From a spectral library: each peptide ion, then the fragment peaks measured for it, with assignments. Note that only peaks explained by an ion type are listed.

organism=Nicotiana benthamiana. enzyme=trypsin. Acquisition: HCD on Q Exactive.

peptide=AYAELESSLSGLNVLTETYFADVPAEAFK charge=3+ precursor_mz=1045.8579
201.086   164 "internal AE";
235.108   152 "b2";
294.181   144 "y2";
298.140   102 "internal PAE";
306.144   122 "b3";
312.156   226 "internal DVP";
365.219   107 "y3";
369.177   204 "internal PAEA";
435.190   156 "b4";
662.350   999 "y6";
677.314   187 "b6";
761.419   381 "y7";
876.444   418 "y8";
946.451   120 "b9-H2O";
947.480   541 "y9";
964.464   127 "b9";
1051.495   104 "b10";
1094.550   742 "y10";
1257.618   269 "y11";
1358.658   148 "y12";
1434.709   257 "b14";
1487.694   132 "y13";
1488.706   136 "y13 13C"
Est. probability: 0.90

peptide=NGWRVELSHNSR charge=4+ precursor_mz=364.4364
155.045   350 "b2-NH3";
159.090   136 "immonium W";
175.119   452 "y1";
225.098   148 "internal SH";
257.129   758 "y4++";
262.150   281 "y2";
300.645   590 "y5++";
357.185   317 "y6++";
359.165   130 "y3-NH3";
366.531   555 "y9+++";
376.193   999 "y3";
412.703   559 "y7-H2O++";
428.557   180 "y10+++";
447.565   314 "y11+++";
513.252   511 "y4";
600.282   643 "y5"
Est. probability: 0.99